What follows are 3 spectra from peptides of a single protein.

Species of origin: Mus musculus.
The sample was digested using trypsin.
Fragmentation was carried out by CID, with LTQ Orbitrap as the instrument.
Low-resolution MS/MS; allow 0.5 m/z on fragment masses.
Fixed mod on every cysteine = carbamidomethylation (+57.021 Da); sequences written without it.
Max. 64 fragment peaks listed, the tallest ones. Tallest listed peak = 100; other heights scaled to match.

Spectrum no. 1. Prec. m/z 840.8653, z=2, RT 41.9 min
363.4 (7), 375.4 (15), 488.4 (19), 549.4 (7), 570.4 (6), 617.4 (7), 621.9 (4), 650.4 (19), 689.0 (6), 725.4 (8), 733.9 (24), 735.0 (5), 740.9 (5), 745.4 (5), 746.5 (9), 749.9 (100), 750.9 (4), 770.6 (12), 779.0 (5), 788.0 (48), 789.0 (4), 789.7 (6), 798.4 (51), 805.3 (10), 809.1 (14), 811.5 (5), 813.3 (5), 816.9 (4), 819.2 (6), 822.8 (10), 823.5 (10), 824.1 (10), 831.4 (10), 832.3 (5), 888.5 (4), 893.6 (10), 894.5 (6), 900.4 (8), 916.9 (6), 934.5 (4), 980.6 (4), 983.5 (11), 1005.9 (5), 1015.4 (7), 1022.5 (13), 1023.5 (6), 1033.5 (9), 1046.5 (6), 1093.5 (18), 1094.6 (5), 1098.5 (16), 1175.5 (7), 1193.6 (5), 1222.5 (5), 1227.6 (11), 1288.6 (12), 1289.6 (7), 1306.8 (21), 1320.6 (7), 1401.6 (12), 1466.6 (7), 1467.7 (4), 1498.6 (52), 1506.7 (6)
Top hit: TIDEEAEM[+15.9949]EELAER, very strong
Fragment ions: 375.4 y3, 488.4 y4, 617.4 y5, 746.5 y6, 893.6 y7, 1022.5 y8, 1093.5 y9, 1222.5 y10, 1466.6 y12, 733.9 y12++, 1193.6 b10, 1306.8 b11, 1506.7 b13, 570.4 b5-H2O, 770.6 b7-H2O, 1046.5 b9-H2O, 1175.5 b10-H2O, 1288.6 b11-H2O, 894.5 y7 isotope, 1023.5 y8 isotope, 1094.6 y9 isotope, 1289.6 b11-H2O isotope, 1467.7 y12 isotope

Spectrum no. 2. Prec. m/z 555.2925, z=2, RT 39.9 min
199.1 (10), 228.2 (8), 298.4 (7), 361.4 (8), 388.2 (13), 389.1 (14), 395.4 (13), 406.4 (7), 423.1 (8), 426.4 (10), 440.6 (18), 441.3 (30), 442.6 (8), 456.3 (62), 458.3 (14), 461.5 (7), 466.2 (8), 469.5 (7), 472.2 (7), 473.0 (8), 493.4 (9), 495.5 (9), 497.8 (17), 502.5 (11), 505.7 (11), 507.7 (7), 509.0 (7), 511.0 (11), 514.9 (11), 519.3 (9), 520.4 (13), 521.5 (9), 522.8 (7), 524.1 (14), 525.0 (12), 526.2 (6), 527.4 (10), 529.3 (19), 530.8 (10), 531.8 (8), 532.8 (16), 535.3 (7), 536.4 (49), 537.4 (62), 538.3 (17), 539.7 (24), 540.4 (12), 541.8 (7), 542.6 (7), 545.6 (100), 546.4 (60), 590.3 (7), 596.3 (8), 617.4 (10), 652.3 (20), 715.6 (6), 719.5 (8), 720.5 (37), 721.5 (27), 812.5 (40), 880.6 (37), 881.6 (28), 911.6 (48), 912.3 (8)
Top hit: VVVCVSAGYR, very strong
Fragment ions: 395.4 y3, 466.2 y4, 812.5 y7, 911.6 y8, 456.3 y8++, 199.1 b2, 298.4 b3, 458.3 b4, 715.6 b7, 535.3 y5-H2O

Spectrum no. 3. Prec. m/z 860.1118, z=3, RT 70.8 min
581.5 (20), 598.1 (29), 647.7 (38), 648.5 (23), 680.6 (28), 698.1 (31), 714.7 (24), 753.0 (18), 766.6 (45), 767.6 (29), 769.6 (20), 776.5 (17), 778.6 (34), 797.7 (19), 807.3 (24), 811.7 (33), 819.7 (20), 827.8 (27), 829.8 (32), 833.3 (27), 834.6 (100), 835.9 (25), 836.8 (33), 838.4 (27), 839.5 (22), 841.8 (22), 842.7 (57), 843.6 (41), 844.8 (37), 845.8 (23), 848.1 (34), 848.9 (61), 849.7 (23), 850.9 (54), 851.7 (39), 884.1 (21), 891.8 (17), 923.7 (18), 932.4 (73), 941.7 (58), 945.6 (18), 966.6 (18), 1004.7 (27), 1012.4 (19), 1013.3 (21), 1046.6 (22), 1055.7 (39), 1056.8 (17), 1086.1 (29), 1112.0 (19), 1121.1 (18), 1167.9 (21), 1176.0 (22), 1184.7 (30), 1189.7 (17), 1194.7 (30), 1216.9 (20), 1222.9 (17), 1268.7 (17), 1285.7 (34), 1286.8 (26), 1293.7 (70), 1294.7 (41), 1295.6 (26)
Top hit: [-17.0265]-QLLAFCHINNVTENSSSVALLHK, strong
Fragment ions: 581.5 y5, 680.6 y6, 941.7 y9, 1055.7 y10, 1184.7 y11, 1285.7 y12, 807.3 y15++, 932.4 y17++, 1121.1 y20++, 966.6 b8, 1194.7 b10, 598.1 b10++, 1293.7 b11, 647.7 b11++, 698.1 b12++, 819.7 b14++, 1216.9 b22++, 811.7 b22+++, 1268.7 y12-NH3, 1056.8 y10 isotope, 1286.8 y12 isotope, 1294.7 b11 isotope

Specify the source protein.
HECT-type E3 ubiquitin transferase (Herc1, E9PZP8).